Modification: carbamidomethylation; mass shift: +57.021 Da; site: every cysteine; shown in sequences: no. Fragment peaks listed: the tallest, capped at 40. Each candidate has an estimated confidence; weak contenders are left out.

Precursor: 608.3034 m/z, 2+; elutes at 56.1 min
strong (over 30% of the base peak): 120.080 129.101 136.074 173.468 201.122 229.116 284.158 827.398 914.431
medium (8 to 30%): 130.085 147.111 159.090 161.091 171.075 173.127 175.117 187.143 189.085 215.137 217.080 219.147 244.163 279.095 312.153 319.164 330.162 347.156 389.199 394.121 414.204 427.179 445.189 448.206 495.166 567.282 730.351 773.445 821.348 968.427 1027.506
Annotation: {"y1": 175.117, "y5": 567.282, "y6": 730.351, "y7": 827.398, "y7^2": 414.204, "y8": 914.431, "y9": 1027.506, "b2": 189.085, "b4": 389.199, "b2-18": 171.075, "b3-18": 284.158, "a2": 161.091, "int LS-28": 173.127, "int TL-28": 187.143, "int LS": 201.122, "int TL": 215.137, "imm(F)": 120.080, "imm(Y)": 136.074}
Call: STLSPYFTSGR (confidence 0.99)
Modified residues: none; Chemical formula: C54H82N14O18; Calculated mass: 1214.5932 Da; Mass error: -0.7 ppm; Explained intensity: 52%; Cleavages seen: 6 of 10; Measured neutral mass: 1214.592 Da

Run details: Taxon: Labeo rohita. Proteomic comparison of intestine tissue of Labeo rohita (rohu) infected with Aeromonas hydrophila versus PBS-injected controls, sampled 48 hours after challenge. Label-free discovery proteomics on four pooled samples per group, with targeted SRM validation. Sample conditions: material: intestine tissue; treatment: vehicle (PBS injection); time: 48 hours post infection. Peptides were generated by digestion with trypsin. The mass spectrometer used was Orbitrap Fusion, with HCD as the fragmentation method.